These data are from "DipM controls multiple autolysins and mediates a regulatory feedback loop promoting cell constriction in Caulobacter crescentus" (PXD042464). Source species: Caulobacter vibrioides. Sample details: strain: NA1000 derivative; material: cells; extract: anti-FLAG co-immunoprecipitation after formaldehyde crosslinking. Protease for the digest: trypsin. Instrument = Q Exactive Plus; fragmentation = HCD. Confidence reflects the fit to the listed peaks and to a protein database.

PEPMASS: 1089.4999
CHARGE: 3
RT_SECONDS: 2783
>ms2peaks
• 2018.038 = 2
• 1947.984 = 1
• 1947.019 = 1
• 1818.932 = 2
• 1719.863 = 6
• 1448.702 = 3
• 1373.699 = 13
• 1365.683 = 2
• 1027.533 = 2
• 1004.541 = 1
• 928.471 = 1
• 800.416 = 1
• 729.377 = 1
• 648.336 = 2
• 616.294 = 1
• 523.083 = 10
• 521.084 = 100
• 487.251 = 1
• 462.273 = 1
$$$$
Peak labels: no assignments
Rank 1: not identified
Neutral mass: 3265.478 Da